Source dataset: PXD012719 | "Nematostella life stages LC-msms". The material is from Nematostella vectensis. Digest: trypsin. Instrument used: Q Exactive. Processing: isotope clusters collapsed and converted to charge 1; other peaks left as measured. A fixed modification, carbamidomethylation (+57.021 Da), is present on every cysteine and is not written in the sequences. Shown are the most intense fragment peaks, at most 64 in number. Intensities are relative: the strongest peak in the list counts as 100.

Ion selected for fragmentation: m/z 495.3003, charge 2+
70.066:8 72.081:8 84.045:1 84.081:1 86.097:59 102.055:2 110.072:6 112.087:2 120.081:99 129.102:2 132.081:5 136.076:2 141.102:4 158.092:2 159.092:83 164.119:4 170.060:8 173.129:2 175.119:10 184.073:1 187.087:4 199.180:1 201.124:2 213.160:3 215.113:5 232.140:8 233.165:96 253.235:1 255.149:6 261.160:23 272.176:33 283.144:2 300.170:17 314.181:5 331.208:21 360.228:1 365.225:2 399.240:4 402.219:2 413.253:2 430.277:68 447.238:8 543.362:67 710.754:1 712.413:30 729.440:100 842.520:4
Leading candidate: FLWIVVGR (99%)
PTMs: none
Elemental formula: C50H76N12O9
Theoretical neutral mass: 988.5858 Da
Error: +0.2 ppm
Measured neutral mass: 988.586 Da
Order taken from the database: none
Peaks accounted for:
mz,ion
729.440,y6
120.081,Imm-F
233.165,a2
159.092,Imm-W
430.277,y4
543.362,y5
86.097,Imm-L/I
272.176,int(LW-CO)
712.413,y6-NH3
261.160,b2
331.208,y3
300.170,int(LW)
175.119,y1
72.081,Imm-V
447.238,b3
232.140,y2
215.113,y2-NH3
314.181,y3-NH3
399.240,int(WIV)
842.520,y7
213.160,int(IV)
158.092,y1-NH3
413.253,y4-NH3
112.087,Imm-R-NH3
365.225,y6^2